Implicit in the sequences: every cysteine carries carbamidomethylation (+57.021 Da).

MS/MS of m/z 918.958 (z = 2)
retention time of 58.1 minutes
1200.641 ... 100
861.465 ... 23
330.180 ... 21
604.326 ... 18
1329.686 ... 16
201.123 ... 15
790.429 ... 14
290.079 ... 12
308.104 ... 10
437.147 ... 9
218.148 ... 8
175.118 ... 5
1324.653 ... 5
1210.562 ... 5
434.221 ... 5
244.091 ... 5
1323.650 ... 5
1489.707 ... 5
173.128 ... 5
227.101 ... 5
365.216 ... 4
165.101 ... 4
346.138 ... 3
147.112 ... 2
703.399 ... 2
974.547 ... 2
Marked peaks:
  147.112 y1
  218.148 y2
  434.221 y4
  604.326 y6
  703.399 y7
  790.429 y8
  861.465 y9
  974.547 y10
  1200.641 y12
  1329.686 y13
  1489.707 y14
  201.123 b2
  330.180 b3-H2O
  173.128 a2
  227.101 int(EP)
  290.079 int(CE)
  308.104 int(FC)
  437.147 int(FCE)
Candidate sequences:
#1 VTFCEPEIASVGLSEAK: 99%
PTMs: only the fixed ones
Intensity explained: 88%
Bond coverage: 12 of 16
Precursor neutral mass: 1835.901 Da
Order not shown by the fragments: V1-T2, P6-E7, G12-L13, S14-E15

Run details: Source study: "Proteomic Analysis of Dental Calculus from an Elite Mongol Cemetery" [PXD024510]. Sample conditions: organism: Homo sapiens; material: dental calculus (archaeological); extract: SP3 protein extraction, trypsin digest. Cleavage enzyme: trypsin. Instrument used: Q Exactive.